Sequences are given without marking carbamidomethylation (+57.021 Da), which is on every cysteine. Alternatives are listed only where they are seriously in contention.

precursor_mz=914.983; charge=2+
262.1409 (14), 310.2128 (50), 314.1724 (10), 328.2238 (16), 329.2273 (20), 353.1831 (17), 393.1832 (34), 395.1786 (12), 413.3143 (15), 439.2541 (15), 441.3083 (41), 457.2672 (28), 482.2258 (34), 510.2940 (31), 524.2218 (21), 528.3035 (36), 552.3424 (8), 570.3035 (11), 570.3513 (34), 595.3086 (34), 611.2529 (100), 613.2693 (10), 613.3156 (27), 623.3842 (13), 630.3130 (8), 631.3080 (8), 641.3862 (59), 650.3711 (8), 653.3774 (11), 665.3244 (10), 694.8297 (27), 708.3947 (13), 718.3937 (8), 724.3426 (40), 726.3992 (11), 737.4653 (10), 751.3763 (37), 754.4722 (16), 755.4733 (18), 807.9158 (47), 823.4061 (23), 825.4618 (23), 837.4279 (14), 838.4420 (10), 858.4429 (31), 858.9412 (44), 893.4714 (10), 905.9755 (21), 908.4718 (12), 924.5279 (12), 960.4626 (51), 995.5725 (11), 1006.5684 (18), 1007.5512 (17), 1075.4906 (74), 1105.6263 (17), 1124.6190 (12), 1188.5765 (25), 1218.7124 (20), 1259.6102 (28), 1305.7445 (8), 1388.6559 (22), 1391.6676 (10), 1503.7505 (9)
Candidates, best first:
* ITLIEALDHVLSMMDK (0.99)
Mods: none
Elemental formula: C80H137N19O25S2
Calculated mass: 1827.9474 Da
Explained intensity: 68%
Backbone bonds with an ion: 14 of 15
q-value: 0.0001
Annotation: 262.14 (y2); 310.21 (b3-H2O); 314.17 (internal IEA); 328.22 (b3); 393.18 (y3); 413.31 (a4); 441.31 (b4); 457.27 (internal TLIE); 524.22 (y4); 552.34 (b5-H2O); 570.35 (b5); 611.25 (y5); 623.38 (b6-H2O); 630.31 (y11++); 641.39 (b6); 653.38 (b12++); 694.83 (y12++); 724.34 (y6); 751.38 (y13++); 754.47 (b7); 807.92 (y14++); 823.41 (y7); 858.44 (y15++); 858.94 (y15++ iso1); 905.98 (prec-H2O++); 960.46 (y8); 1006.57 (b9); 1075.49 (y9); 1105.63 (b10); 1188.58 (y10); 1218.71 (b11); 1259.61 (y11); 1305.74 (b12); 1388.66 (y12)

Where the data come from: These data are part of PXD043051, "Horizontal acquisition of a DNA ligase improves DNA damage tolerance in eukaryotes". The sample material stems from Adineta vaga. Recorded for this sample: material: whole animal soluble protein extract. The protease here was trypsin. The mass spectrometer was timsTOF Pro.